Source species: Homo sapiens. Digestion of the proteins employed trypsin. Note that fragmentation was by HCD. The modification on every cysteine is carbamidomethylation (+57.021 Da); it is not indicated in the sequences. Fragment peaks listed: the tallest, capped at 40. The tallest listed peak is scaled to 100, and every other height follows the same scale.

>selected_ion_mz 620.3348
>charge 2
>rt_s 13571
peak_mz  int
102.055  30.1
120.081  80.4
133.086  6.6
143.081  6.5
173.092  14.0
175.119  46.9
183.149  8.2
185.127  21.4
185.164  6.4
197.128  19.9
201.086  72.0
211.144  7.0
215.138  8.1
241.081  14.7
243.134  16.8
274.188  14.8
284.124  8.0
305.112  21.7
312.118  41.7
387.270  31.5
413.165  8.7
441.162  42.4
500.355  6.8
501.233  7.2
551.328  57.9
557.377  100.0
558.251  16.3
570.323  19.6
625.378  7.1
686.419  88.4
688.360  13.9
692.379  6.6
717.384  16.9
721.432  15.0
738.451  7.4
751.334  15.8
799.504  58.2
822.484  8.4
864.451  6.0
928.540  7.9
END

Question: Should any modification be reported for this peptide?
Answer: Yes. To report: cyclisation to pyroglutamate on the N-terminus.

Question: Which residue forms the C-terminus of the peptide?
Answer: Arginine, symbol R.

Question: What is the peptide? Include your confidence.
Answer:
1. (pyro)-QEAELEGLLVR - 99%

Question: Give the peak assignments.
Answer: 557.377 [y5], 686.419 [y6], 201.086 [internal EA], 799.504 [y7], 175.119 [y1], 441.162 [b4], 312.118 [b3], 387.270 [y3], 102.055 [imm E], 243.134 [internal EL], 274.188 [y2], 241.081 [b2], 173.092 [internal EA-CO], 413.165 [a4], 215.138 [internal EL-CO], 284.124 [a3], 928.540 [y8], 500.355 [y4]

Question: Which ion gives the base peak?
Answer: At m/z 557.377 the ion is y5, which denotes the last 5 residues (GLLVR), charge 1+.